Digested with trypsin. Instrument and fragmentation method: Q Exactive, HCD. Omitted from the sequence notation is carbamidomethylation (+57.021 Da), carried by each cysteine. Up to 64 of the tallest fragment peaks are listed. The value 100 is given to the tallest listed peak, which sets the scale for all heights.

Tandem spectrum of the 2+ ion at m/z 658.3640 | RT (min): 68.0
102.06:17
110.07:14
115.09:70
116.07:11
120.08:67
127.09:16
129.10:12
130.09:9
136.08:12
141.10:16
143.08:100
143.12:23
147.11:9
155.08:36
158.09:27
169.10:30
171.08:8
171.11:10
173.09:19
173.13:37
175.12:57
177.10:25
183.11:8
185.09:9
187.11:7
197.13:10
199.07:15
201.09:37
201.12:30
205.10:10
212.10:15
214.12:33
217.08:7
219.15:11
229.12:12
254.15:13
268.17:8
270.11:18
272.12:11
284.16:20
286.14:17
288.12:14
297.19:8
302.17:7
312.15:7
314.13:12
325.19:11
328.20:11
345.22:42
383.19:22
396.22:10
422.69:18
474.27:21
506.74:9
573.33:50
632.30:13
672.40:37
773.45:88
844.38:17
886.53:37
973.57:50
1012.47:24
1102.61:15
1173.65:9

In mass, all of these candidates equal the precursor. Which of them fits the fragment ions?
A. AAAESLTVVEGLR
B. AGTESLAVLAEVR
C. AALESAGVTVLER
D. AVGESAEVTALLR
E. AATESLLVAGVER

The answer is A, AAAESLTVVEGLR.

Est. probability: 99%
Ion assignments:
175.12 → y1 +R
345.22 → y3 +GL
474.27 → y4 +E
573.33 → y5 +V
672.40 → y6 +V
773.45 → y7 +T
886.53 → y8 +L
973.57 → y9 +S
1102.61 → y10 +E
1173.65 → y11 +A
143.08 → b2 +AA
214.12 → b3 +A
158.09 → y1-NH3
328.20 → y3-NH3
115.09 → a2
143.12 → int(GL-CO)
171.11 → int(GL)
173.09 → int(AE-CO)
173.13 → int(SL-CO)
183.11 → int(SL-H2O)
199.07 → int(ES-H2O)
201.09 → int(AE)
201.12 → int(SL)
217.08 → int(ES)
229.12 → int(VE)
270.11 → int(AES-H2O)
272.12 → int(AAE)
284.16 → int(SLT-H2O)
286.14 → int(VEG)
288.12 → int(AES)
302.17 → int(SLT)
102.06 → imm(E)